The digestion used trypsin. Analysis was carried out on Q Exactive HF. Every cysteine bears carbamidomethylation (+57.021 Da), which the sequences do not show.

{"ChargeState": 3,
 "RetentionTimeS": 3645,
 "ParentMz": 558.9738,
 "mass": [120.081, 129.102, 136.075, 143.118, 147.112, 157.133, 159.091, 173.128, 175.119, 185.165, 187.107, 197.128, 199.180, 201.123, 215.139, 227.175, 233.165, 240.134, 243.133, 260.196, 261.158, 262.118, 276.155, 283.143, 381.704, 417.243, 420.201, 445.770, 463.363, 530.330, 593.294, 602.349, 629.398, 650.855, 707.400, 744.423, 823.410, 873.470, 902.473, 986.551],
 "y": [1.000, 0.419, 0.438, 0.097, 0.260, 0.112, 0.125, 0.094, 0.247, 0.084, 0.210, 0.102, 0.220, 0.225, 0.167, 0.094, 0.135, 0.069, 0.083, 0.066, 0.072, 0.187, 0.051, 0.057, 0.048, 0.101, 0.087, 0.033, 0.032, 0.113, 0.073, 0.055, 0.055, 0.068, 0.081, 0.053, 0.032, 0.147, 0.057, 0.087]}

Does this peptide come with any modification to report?
No reportable modification.

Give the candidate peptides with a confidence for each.
FNIGEKLEDVIIER
Certainty: secure, 99%

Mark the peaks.
| m/z | ion |
|---|---|
| 175.12 | y1 |
| 417.24 | y3 |
| 530.33 | y4 |
| 629.40 | y5 |
| 744.42 | y6 |
| 873.47 | y7 |
| 986.55 | y8 |
| 650.86 | y11 2+ |
| 707.40 | y12 2+ |
| 262.12 | b2 |
| 120.08 | Imm-F |

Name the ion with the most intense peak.
Peak m/z 120.081 -> Imm-F: the immonium ion of phenylalanine.

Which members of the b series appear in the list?
b2.